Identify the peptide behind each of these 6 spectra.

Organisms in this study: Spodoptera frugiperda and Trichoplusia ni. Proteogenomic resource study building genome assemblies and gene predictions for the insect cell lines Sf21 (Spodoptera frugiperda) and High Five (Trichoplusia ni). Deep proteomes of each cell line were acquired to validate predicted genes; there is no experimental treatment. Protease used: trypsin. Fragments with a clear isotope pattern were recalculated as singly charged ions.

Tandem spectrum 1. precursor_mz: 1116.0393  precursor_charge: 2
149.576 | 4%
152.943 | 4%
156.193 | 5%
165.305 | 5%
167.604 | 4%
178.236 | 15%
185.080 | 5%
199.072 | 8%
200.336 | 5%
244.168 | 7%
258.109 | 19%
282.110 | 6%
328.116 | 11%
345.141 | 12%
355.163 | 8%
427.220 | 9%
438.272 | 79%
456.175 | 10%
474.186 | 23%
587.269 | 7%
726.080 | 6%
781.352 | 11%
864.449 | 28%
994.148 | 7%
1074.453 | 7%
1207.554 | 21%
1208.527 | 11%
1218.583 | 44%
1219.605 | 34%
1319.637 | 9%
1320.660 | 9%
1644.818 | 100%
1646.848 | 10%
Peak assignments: y2 +PK 244.168, y4 +PP 438.272, y8 864.449, y12 1319.637, y15 +PDL 1644.818, b4 474.186, b5 +I 587.269, b2-H2O 199.072, b3-H2O 328.116, b4-H2O 456.175, int(EQ) 258.109, int(SEQ) 345.141, int(PEQ) 355.163, int(PDLT) 427.220
Top candidate: ESEQIPDLTPEQPAEEPPPK - 0.90

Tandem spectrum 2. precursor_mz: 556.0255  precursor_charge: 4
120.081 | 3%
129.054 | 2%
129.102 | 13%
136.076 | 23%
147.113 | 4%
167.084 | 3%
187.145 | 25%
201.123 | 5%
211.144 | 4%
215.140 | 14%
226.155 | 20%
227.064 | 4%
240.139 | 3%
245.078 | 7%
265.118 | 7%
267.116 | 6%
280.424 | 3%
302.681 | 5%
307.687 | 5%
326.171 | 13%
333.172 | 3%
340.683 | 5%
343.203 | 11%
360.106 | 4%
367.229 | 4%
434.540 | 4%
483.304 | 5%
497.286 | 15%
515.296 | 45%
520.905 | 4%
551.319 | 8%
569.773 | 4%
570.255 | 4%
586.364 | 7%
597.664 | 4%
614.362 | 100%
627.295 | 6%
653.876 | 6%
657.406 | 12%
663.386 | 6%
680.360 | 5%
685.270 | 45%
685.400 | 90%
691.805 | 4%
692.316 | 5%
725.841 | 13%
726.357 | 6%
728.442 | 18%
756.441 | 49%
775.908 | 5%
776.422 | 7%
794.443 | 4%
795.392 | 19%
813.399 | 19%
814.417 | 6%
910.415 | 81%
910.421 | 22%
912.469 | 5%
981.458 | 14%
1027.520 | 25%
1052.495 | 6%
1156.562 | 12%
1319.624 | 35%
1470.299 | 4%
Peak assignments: y1 +K 147.113, y4 +HAK 483.304, y9 1027.520, y10 +E 1156.562, y11 +Y 1319.624, y12++ +M 725.841, b2 +TL 215.140, y1-H2O 129.102, y10-H2O++ 569.773, a2 187.145, Imm-Y 136.076
Top candidate: TLLSVEQMYEDVSQDHAKK - 0.90

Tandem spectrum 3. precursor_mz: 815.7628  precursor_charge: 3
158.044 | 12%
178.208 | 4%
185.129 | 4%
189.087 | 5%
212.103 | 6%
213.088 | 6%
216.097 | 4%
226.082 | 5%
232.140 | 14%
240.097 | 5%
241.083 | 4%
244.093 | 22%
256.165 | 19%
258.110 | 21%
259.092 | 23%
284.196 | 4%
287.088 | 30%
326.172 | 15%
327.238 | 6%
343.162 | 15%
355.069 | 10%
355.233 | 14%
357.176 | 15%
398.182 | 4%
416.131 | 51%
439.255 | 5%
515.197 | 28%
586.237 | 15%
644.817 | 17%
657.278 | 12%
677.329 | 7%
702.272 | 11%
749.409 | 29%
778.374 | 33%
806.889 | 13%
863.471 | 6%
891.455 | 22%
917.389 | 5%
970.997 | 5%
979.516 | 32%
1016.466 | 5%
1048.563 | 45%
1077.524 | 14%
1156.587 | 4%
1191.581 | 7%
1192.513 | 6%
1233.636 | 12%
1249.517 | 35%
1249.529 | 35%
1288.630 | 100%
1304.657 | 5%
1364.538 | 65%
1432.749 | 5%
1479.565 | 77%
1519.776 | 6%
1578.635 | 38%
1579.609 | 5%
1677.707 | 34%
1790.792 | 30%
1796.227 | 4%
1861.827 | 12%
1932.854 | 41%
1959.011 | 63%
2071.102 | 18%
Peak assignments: y6 749.409, y9 +PTT 1048.563, y11 +GQ 1233.636, y12 +A 1304.657, y13 +Q 1432.749, y14 +S 1519.776, y18++ 979.516, y19 +L 2071.102, b2 +TS 189.087, y18-NH3++ 970.997, b3-H2O 258.110, b4-H2O 357.176
Top candidate: TSSVLPDLLSQAGQPTTPPRHDK - 0.90

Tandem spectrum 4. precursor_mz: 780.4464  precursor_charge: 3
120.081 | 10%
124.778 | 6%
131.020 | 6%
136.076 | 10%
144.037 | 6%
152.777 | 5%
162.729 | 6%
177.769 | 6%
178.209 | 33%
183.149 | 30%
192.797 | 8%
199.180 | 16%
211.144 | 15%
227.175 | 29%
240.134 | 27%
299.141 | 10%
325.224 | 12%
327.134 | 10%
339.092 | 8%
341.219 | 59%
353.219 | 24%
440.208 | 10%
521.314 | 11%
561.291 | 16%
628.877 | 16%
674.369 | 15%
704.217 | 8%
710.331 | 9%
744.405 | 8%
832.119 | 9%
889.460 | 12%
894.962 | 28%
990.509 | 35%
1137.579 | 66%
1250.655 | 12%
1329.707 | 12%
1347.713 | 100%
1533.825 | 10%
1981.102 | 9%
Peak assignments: y5 561.291, y8 +SLQ 889.460, y9 +T 990.509, y10 +F 1137.579, y11 +L 1250.655, y12 +P 1347.713, y12++ 674.369, y14 +SV 1533.825, b2 +IL 227.175, b3 +N 341.219, y12-H2O 1329.707, y19-H2O 1981.102, a2 199.180, int(IP-CO) 183.149, int(IP) 211.144, int(PAA) 240.134, int(IPAA) 353.219, Imm-F 120.081
Top candidate: ILNIPAAISVPLFTSLQGELDK - 0.90

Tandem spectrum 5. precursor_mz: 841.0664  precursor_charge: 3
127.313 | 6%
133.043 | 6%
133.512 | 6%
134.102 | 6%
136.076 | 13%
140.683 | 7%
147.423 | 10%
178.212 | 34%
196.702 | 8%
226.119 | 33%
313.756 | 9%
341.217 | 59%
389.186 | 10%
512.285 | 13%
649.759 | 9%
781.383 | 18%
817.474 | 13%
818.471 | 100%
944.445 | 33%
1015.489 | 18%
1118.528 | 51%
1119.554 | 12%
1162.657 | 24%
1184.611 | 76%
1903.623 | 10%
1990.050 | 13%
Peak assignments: y3 +PPK 341.217, y5 +GN 512.285, y8 +GPD 781.383, y9 +Y 944.445, y10 +A 1015.489, b10 1118.528, Imm-C(cam) 133.043, Imm-Y 136.076
Top candidate: KGEVC[+57.0215]VLTC[+57.0215]APQYAYGPDGNPPK - 0.90

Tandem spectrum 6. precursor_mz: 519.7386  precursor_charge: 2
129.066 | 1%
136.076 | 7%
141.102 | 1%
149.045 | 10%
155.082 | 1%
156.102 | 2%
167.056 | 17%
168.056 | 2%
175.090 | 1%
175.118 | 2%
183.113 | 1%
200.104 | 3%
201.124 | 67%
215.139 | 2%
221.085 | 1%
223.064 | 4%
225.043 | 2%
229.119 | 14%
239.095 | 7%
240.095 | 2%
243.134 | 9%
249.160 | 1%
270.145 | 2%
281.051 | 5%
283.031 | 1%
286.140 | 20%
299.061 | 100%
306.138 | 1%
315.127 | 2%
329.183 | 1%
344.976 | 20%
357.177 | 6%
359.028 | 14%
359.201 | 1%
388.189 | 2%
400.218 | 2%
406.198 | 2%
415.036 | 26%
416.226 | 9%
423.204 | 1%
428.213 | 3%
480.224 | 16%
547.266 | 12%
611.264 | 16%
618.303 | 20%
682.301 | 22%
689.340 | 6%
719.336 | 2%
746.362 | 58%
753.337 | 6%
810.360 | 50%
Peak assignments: y1 +R 175.118, y3 +TM[+15.9949] 423.204, y4 +G 480.224, y5 +M 611.264, y5++ 306.138, y6 +A 682.301, y7 +A 753.337, y8 +G 810.360, b2 +DI 229.119, b3 +G 286.140, b4 +A 357.177, b5 +A 428.213, y3-CH4SO 359.201, y4-CH4SO 416.226, y5-CH4SO 547.266, y6-CH4SO 618.303, y7-CH4SO 689.340, y8-CH4SO 746.362, a2 201.124, a4 329.183, a5 400.218, int(GAA) 200.104
Top candidate: DIGAAMGTM[+15.9949]R - 0.99